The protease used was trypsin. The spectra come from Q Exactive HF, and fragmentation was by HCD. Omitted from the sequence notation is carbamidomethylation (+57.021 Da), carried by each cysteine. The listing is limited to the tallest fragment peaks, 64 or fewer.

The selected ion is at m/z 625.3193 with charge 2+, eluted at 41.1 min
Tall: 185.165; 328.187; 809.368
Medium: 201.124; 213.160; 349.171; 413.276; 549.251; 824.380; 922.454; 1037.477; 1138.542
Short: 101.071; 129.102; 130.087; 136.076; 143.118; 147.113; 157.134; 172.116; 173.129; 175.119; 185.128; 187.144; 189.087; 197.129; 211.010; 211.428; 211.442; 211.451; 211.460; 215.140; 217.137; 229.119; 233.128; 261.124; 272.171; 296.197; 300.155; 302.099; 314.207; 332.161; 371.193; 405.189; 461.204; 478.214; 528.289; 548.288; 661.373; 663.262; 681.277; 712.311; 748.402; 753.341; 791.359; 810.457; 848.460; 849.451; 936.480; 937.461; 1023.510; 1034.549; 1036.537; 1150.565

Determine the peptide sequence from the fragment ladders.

Precursor m/z 625.3193, charge 2+, neutral mass 1248.624 Da.

Reading the y ions from the C-terminus, with water plus a proton (19.018) as the start:
y1 147.113: +128.095 = K
y3 349.171: +202.058 = possibly A + M, or D + S (order not shown)
y4 478.214: +129.043 = E
y5 549.251: +71.037 = A
y6 712.311: +163.060 = Y
y7 809.368: +97.057 = P
y8 922.454: +113.086 = L/I
y9 1037.477: +115.023 = D
y10 1150.565: +113.088 = L/I
Between the last y ion and the whole peptide (MH+): 99.07 = V

Reading the b ions from the N-terminus, with a proton (1.007) as the start:
b2 213.160: +212.153 = possibly L/I + V (order not shown)
b3 328.187: +115.027 = D

Result: VLDLPYAE[202.058]K, incomplete where a mass is shown. I and L are not distinguished.

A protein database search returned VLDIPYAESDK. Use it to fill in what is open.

202.058 = SD (calculated 202.059)
The peptide's calculated mass is 1248.624 Da.

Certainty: 99%
Peak labels:
ion	m/z
y1 +K	147.11
y3 +SD	349.17
y4 +E	478.21
y5 +A	549.25
y6 +Y	712.31
y7 +P	809.37
y7²⁺	405.19
y8 +I	922.45
y9 +D	1037.48
y10 +L	1150.57
b2 +VL	213.16
b3 +D	328.19
y1-H2O	129.10
y1-NH3	130.09
y7-H2O	791.36
a2	185.17
internal-LD-CO	201.12
internal-LD	229.12
internal-PY-CO	233.13
internal-PY	261.12
internal-PYA	332.16
internal-PYAE	461.20
internal-PYAESD	663.26
imm Y	136.08